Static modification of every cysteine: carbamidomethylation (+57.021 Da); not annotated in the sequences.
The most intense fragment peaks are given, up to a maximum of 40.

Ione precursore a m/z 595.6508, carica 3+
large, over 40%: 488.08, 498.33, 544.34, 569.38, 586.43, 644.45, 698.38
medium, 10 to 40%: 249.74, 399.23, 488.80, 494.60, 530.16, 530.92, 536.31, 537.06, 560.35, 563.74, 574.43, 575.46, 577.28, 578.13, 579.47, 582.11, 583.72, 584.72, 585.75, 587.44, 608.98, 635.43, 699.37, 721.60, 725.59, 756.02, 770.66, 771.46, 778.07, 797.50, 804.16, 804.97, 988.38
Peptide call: MLNDHTYLVEAPLLR (secure, 99%)
Formula: C80H129N21O23S; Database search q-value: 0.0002; Neutral mass: 1783.931 Da; Order not shown by the fragments: M1-L8, P12-R15
Identified fragments:
249.74,y4^2+
399.23,y7^2+
494.60,b8^2+
498.33,y4
544.34,b9^2+
569.38,y5
608.98,b10^2+
635.43,b11-18^2+
644.45,b11^2+
698.38,y6
699.37,y6 isotope
797.50,y7
988.38,b8

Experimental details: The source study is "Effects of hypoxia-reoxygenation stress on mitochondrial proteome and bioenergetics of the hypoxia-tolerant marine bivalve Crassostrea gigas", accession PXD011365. The biological source of the sample is Magallana gigas. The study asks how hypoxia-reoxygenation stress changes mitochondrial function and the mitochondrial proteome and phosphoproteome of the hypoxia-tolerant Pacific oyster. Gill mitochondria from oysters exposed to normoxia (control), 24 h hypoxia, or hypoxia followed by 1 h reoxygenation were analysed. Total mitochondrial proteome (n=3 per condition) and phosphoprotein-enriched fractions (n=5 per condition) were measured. Protease used: trypsin. Fragments were measured at unit resolution, so match them within 0.5 m/z.